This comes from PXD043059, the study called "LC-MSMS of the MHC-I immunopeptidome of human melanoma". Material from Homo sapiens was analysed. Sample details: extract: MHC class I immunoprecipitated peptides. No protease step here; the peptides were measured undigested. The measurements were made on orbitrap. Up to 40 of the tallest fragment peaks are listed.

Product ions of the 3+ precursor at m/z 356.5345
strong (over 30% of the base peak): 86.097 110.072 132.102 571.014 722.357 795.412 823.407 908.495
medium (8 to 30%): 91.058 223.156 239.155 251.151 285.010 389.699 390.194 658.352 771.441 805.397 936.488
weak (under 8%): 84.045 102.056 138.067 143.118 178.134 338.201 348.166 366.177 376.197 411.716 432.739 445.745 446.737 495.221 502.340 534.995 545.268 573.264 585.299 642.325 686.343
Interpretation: HLDEARTLL [0.99]
Mods: none; Chemical formula: C46H78N14O15; Matched intensity: 68%; Cleavages seen: 7 of 8; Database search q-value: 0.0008; Source protein: E3 ubiquitin-protein ligase BRE1A (RNF20, Q5VTR2); Taxon: Homo sapiens
Fragment annotation: 84.045: Imm-E-H2O | 86.097: Imm-L/I | 102.056: Imm-E | 110.072: Imm-H | 132.102: y_1+ | 223.156: a_2+ | 251.151: b_2+ | 348.166: b_3-H2O+ | 366.177: b_3+ | 495.221: b_4+ | 502.340: y_4+ | 722.357: b_6+ | 795.412: a_7+ | 805.397: b_7-H2O+ | 823.407: b_7+ | 908.495: a_8+ | 936.488: b_8+